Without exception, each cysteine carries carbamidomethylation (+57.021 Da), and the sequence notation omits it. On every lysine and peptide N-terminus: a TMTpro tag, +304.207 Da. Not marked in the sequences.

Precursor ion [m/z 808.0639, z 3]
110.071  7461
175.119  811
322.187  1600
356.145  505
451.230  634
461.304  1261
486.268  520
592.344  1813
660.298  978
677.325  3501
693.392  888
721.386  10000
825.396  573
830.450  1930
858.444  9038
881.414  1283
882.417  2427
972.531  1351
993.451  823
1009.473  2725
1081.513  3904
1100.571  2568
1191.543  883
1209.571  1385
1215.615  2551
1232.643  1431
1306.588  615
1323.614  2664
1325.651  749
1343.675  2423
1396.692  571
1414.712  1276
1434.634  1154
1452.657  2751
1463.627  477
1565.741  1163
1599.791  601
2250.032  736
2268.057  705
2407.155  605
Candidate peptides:
- GVMEHLENQAQGFPEEFR - 99%
Mass error: -0.4 ppm
Intensity explained: 64%
Bonds covered: 12 of 17
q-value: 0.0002
Observed mass: 2421.170 Da
Peak annotations: imm H (110.071) | y1 (175.119) | y2 (322.187) | internal PEE (356.145) | y3 (451.230) | b2 (461.304) | b6(2+) (486.268) | b3 (592.344) | y5-NH3 (660.298) | y5 (677.325) | a4 (693.392) | b4 (721.386) | a5 (830.450) | b5 (858.444) | y7 (881.414) | y8 (1009.473) | b7 (1100.571) | y10-NH3 (1191.543) | b9-NH3 (1325.651) | b10-NH3 (1396.692) | y12-NH3 (1434.634)

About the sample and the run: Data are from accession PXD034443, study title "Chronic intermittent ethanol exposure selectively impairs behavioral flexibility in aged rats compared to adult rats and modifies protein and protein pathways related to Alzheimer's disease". The sample was taken from Rattus norvegicus. Sample conditions: material: hippocampus; time: young adult (8 weeks old at start); tmt mix: ethanol gavage and water gavage rats; fraction: 17. The digest was prepared with trypsin. Run on Q Exactive HF.